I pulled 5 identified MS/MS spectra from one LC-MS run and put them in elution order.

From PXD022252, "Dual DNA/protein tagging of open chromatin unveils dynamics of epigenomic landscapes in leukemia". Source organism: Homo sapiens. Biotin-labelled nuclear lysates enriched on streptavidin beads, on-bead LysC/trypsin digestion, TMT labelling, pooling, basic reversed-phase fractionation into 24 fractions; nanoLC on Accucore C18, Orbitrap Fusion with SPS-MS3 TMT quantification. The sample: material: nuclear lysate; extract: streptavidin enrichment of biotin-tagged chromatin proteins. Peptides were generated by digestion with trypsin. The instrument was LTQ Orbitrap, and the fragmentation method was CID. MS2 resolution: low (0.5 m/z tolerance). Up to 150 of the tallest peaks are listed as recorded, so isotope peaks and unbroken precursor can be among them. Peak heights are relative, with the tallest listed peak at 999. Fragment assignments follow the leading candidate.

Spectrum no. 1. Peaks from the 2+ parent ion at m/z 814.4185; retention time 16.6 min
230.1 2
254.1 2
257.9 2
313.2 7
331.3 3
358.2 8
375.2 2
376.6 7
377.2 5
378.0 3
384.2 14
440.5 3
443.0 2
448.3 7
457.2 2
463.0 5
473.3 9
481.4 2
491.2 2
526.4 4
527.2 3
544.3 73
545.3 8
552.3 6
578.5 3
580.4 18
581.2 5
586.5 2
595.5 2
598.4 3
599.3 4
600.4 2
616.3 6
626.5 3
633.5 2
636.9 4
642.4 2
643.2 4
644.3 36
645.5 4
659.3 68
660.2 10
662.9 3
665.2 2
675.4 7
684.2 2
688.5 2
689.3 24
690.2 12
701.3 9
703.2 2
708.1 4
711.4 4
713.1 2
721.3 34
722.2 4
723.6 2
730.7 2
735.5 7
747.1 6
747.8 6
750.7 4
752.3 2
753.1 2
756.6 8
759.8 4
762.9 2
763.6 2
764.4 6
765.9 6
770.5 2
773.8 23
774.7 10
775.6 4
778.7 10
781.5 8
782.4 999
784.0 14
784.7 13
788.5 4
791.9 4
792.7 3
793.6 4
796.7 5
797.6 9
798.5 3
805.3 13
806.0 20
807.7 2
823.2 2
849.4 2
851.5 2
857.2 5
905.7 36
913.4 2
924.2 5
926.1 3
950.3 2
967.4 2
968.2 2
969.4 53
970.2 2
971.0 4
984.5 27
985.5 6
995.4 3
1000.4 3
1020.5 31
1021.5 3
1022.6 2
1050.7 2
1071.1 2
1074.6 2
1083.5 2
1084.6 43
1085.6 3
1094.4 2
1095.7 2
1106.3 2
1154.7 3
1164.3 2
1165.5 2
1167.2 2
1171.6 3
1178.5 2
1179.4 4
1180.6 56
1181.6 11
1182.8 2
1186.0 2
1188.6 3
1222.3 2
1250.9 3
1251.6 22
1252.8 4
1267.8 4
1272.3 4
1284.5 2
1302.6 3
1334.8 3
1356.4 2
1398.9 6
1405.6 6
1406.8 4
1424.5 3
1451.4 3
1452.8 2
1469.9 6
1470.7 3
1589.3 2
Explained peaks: y5 = 544.3; y6 +D = 659.3; y9 +PLD = 984.5; y11 +PV = 1180.6; y12 +A = 1251.6; b4 = 644.3; b7 +PLD = 969.4; b8 +D = 1084.6; b11++ +SNR = 721.3; b4 isotope = 645.5; y6 isotope = 660.2; b7 isotope = 970.2; y9 isotope = 985.5; b8 isotope = 1085.6; y11 isotope = 1181.6; y12 isotope = 1252.8
Best match: [+229.1629]-M[+15.9949]APVPLDDSNRPA 99%
Precursor mass error: -0.9 ppm
Bond coverage: 6 of 12

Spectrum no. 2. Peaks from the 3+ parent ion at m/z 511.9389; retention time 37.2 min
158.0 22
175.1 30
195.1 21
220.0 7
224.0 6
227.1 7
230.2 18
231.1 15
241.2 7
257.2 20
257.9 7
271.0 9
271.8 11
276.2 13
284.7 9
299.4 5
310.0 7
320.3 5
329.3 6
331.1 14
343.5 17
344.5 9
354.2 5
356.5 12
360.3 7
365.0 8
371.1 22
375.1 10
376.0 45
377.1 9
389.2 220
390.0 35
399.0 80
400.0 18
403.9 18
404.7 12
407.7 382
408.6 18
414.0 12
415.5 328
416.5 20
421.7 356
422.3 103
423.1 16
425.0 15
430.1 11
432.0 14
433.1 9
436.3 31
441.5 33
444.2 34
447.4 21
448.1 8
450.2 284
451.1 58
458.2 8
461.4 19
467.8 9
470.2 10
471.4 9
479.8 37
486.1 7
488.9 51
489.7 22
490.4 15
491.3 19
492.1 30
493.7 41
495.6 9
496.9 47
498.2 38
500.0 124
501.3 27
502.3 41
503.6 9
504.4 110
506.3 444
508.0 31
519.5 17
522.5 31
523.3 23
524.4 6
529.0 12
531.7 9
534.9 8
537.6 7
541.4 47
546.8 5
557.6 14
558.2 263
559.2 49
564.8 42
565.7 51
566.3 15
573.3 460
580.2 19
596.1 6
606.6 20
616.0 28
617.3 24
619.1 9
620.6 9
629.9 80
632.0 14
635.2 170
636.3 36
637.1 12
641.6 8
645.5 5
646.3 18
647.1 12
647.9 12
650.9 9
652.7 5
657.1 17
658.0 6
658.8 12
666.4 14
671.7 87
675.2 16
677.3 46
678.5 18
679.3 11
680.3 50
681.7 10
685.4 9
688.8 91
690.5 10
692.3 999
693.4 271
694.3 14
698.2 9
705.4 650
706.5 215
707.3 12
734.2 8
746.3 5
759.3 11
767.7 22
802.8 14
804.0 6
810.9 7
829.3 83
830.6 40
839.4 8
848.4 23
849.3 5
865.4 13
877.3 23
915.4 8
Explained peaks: y1 +R = 175.1; y3 +LT = 389.2; y4 +D = 504.4; y5 +M = 635.2; y6 +G = 692.3; y7 +H = 829.3; y7++ = 415.5; y8++ +F = 488.9; b2 +[+229.1629]-LT = 444.2; b3 +N = 558.2; b4 +F = 705.4; b5++ +H = 421.7; b6++ +G = 450.2; b8++ +MD = 573.3; b9++ +L = 629.9; b10++ +T = 680.3; y1-NH3 = 158.0; b10-H2O++ or b10-NH3++ = 671.7; precursor-H2O+++ = 506.3; b3 isotope = 559.2; y5 isotope = 636.3; y6 isotope = 693.4; b4 isotope = 706.5
Best match: [+229.1629]-LTNFHGMDLTR 99%
Precursor mass error: -1.5 ppm
Bond coverage: 9 of 10

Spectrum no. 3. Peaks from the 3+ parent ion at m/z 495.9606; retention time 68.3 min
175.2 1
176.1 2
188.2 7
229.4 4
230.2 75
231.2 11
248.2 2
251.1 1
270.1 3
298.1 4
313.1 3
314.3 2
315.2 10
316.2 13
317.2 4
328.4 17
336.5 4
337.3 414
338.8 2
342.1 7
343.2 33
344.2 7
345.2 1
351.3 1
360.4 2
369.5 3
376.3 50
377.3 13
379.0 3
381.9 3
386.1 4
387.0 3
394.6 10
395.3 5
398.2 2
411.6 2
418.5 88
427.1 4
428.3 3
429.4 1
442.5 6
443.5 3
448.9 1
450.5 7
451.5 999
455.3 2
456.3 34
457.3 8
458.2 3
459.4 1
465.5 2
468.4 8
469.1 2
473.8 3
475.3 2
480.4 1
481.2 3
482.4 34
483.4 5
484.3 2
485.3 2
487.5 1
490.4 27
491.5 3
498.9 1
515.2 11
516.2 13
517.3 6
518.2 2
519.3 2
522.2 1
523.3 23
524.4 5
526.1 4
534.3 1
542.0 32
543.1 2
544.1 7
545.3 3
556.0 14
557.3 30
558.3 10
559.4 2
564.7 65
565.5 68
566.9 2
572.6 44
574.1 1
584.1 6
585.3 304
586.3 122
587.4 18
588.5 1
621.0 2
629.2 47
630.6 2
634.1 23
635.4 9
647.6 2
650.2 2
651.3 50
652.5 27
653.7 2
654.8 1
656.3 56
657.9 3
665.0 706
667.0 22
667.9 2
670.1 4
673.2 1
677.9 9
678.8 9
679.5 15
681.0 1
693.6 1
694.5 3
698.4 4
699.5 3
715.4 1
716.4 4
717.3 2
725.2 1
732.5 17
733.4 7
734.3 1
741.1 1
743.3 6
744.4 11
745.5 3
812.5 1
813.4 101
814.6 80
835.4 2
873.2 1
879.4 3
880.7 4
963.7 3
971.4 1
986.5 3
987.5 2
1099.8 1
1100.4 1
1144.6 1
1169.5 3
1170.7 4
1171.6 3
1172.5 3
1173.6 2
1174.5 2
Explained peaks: y1 +K[+229.1629] = 376.3; y2 +F = 523.3; y3 +Q = 651.3; y5++ +LD[+21.9819] = 451.5; y7++ +LE = 572.6; b1 +[+229.1629]-I = 343.2; b2 +L = 456.3; b3 +E = 585.3; b5++ +LD[+21.9819] = 418.5; b6++ +Q = 482.4; a3 = 557.3; y1 isotope = 377.3; b2 isotope = 457.3; y2 isotope = 524.4; b3 isotope = 586.3; y3 isotope = 652.5
Best match: [+229.1629]-ILELDQFK[+229.1629] + a sodium ion in place of a proton (+21.982 Da) (site open) 90%

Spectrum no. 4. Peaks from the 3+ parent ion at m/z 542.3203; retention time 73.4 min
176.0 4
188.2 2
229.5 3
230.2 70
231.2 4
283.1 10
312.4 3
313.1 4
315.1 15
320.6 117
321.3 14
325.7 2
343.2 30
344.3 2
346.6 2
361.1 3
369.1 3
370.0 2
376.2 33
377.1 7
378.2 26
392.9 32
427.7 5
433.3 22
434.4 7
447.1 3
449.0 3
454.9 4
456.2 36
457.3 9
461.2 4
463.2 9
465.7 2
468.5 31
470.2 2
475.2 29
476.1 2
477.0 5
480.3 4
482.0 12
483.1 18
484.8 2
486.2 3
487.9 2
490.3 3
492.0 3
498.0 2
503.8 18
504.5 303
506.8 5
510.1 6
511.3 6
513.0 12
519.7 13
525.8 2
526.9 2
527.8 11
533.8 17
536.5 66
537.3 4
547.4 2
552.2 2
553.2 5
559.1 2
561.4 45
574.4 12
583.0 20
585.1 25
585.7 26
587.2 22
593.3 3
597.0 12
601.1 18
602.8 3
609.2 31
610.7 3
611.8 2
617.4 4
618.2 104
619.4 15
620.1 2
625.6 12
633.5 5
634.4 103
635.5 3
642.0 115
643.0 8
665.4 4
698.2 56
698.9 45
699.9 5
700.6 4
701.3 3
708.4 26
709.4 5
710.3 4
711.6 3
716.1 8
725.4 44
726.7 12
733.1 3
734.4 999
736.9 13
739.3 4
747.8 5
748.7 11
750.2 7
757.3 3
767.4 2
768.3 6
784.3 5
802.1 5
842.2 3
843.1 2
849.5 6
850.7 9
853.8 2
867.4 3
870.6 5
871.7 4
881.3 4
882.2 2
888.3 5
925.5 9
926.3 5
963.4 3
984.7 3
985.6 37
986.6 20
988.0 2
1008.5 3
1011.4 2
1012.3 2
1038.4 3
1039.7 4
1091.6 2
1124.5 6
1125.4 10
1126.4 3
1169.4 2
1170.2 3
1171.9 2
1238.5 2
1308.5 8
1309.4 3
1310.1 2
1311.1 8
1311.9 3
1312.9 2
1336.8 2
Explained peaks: y1 +K[+229.1629] = 376.2; y2 +G = 433.3; y4 +NA = 618.2; y5++ +D[+21.9819] = 378.2; y9++ = 585.7; y10++ +L = 642.0; b1 +[+229.1629]-L = 343.2; b2 +L = 456.2; b3 +M = 587.2; b7++ = 504.5; b8++ +N = 561.4; precursor-H2O+++ = 536.5; y1 isotope = 377.1; y2 isotope = 434.4; b2 isotope = 457.3; y4 isotope = 619.4
Best match: [+229.1629]-LLMLGLDNAGK[+229.1629], carrying a sodium ion in place of a proton (+21.982 Da) at an undetermined site 90%

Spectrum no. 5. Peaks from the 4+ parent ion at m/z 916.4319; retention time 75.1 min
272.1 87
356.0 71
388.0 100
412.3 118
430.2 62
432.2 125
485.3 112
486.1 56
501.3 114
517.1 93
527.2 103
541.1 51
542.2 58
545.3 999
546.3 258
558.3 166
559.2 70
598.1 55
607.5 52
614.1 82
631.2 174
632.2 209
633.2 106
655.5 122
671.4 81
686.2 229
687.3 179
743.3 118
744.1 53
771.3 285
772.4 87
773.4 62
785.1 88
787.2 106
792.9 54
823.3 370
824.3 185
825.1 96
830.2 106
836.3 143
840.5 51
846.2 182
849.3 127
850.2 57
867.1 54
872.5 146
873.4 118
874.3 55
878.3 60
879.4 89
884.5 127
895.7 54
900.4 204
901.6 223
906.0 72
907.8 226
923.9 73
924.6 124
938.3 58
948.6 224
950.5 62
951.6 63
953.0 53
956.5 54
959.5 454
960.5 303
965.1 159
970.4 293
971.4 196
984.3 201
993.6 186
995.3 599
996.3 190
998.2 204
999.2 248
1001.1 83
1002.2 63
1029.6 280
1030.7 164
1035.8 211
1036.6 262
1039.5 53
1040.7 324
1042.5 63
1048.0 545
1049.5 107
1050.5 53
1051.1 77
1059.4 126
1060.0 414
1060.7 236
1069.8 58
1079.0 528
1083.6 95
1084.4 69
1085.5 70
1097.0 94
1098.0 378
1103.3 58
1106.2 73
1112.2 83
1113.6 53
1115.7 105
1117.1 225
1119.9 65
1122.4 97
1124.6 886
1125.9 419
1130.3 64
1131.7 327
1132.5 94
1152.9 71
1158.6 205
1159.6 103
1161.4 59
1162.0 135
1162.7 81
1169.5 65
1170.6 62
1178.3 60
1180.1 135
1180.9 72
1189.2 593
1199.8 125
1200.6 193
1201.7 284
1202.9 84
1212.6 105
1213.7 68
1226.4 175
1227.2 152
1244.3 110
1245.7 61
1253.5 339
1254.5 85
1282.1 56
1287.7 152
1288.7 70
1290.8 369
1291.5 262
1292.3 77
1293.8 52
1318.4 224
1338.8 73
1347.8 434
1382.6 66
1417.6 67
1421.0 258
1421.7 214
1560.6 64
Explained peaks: y2 +PR = 272.1; y4 +GT = 430.2; y5 +Q = 558.3; y6 +Q = 686.2; y7 +H = 823.3; y8 +F = 970.4; y9 +L = 1083.6; y10 +E = 1212.6; y11++ +E = 671.4; y18++ = 984.3; y19++ +E[+21.9819] = 1059.4; y22++ +EEE = 1253.5; b2 +[+229.1629]-TT = 432.2; b3 +I = 545.3; b5 +PE = 771.3; b6 +E = 900.4; b7 +E = 1029.6; b8 +E = 1158.6; b9 +E = 1287.7; b18++ = 1097.0; b21++ +EEE = 1290.8; y15++ or b13++ = 884.5; y17++ or b15++ = 948.6; b3 isotope = 546.3; y5 isotope = 559.2; b5 isotope = 772.4; y7 isotope = 824.3; y8 isotope = 971.4; b7 isotope = 1030.7; y9 isotope = 1084.4; b8 isotope = 1159.6; y10 isotope = 1213.7; b9 isotope = 1288.7
Best match: [+229.1629]-TTIPEEEEEEEEAAGVVVEEELFHQQGTPR with a sodium ion in place of a proton (+21.982 Da) (unlocalised) 90%